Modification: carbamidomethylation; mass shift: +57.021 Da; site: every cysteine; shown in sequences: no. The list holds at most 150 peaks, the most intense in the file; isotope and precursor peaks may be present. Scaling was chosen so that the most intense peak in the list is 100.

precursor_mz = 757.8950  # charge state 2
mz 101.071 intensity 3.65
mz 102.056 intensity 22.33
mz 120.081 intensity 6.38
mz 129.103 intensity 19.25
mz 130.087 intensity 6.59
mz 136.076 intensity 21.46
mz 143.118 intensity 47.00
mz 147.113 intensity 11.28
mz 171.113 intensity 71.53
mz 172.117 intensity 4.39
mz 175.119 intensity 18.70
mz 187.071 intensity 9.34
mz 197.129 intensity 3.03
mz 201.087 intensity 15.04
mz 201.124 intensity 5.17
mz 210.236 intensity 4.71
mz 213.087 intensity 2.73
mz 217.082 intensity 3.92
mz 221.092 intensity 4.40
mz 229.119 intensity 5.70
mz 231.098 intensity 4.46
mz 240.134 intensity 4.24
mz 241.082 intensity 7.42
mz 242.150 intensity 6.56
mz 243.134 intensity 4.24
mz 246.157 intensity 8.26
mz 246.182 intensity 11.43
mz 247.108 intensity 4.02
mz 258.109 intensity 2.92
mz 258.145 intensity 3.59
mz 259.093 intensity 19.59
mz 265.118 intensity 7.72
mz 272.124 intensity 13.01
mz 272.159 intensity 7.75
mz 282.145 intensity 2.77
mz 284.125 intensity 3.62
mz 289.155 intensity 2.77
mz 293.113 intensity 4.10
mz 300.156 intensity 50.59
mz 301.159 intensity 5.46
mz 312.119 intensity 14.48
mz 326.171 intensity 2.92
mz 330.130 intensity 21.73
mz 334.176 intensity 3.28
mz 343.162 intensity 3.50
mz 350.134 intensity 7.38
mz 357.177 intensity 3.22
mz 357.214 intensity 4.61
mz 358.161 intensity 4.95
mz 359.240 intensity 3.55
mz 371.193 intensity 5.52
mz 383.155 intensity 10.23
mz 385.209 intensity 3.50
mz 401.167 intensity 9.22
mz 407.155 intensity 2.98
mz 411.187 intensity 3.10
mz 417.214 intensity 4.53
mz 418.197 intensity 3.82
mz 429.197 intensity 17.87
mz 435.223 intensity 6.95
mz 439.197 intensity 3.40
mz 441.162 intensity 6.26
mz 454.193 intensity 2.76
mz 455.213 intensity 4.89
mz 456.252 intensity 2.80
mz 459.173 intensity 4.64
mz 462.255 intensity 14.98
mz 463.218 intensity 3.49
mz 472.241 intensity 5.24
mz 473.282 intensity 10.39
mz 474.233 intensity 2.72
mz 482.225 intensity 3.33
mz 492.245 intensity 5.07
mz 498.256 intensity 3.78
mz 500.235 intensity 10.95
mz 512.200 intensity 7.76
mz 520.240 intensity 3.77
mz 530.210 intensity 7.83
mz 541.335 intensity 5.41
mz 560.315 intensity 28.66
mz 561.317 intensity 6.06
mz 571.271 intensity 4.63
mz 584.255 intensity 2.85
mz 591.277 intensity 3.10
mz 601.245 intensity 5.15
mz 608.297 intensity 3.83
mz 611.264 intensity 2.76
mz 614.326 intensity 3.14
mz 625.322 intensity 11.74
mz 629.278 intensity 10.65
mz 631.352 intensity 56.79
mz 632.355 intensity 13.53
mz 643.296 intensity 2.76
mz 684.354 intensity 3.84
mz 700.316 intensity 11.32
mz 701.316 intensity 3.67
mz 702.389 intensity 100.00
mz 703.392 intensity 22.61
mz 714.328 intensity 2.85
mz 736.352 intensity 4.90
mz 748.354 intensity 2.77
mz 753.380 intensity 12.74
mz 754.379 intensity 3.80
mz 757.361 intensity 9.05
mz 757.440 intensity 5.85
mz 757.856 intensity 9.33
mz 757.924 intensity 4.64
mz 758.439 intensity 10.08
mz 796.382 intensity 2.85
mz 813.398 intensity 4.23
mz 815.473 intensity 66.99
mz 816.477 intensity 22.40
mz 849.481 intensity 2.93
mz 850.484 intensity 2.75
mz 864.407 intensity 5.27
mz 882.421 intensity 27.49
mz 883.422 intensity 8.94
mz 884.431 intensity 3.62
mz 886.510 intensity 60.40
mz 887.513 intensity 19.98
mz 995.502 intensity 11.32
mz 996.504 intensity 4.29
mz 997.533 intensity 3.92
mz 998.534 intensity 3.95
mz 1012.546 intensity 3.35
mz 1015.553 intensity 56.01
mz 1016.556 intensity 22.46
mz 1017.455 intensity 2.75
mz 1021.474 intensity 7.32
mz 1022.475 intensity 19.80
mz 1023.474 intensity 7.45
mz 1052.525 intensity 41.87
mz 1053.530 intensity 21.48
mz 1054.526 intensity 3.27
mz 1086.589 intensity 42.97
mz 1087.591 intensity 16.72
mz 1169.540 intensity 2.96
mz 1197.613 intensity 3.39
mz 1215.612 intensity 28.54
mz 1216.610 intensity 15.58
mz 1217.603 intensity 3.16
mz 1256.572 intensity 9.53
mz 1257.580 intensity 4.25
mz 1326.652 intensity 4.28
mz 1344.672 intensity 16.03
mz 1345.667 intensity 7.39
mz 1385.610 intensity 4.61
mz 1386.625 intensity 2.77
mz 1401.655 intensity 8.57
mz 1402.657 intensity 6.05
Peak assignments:
m/z 702.389: y7
m/z 171.113: b2
m/z 815.473: y8
m/z 886.510: y9
m/z 631.352: y6
m/z 1015.553: y10
m/z 300.156: b3
m/z 143.118: a2
m/z 1086.589: y11
m/z 560.315: y5
m/z 703.392: y7 iso1
m/z 1016.556: y10 iso1
m/z 816.477: y8 iso1
m/z 102.056: immonium E
m/z 330.130: int. EEA
m/z 887.513: y9 iso1
m/z 259.093: int. EE
m/z 175.119: y1
m/z 429.197: b4
m/z 1087.591: y11 iso1
m/z 1344.672: y13
m/z 201.087: int. EA
m/z 312.119: int. EEA-H2O
m/z 632.355: y6 iso1
m/z 272.124: int. AEA
m/z 700.316: b7
m/z 500.235: b5
m/z 629.278: b6
m/z 473.282: y4
m/z 401.167: int. EAEA
m/z 246.157: y2
m/z 272.159: a3
m/z 241.082: int. EE-H2O
m/z 1345.667: y13 iso1
m/z 561.317: y5 iso1
m/z 229.119: int. VE
m/z 301.159: b3 iso1
m/z 472.241: a5
m/z 201.124: int. VE-CO
m/z 358.161: int. VEE
m/z 459.173: int. EEAE
m/z 231.098: int. EE-CO
m/z 172.117: b2 iso1
m/z 1326.652: y13-H2O
m/z 813.398: b8
m/z 998.534: y10-NH3
m/z 997.533: y10-H2O
m/z 701.316: b7 iso1
m/z 359.240: y3
m/z 385.209: int. AEAL
m/z 1197.613: y12-H2O
m/z 482.225: b5-H2O
m/z 614.326: y6-NH3
m/z 411.187: b4-H2O
m/z 456.252: y4-NH3
m/z 282.145: b3-H2O
m/z 611.264: b6-H2O
Proposed peptides: {"AVEEAEALAASNLAR": "99%"}
PTMs: none | Molecular formula: C63H107N19O24 | Calculated mass: 1513.7736 Da | Explained intensity: 61% | Cleavages seen: 13 of 14 | Precursor neutral mass: 1513.775 Da | Cleavage: one end was not made by the enzyme | Order not fixed by the main ion series: A1-V2

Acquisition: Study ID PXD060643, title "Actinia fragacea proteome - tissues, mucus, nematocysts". Sampled organism(s): Actinia fragacea. Sample details: extract: SDT buffer protein extract, trypsin digest. Peptides were produced with trypsin as the protease. Acquisition details: instrument Q Exactive HF, fragmentation HCD.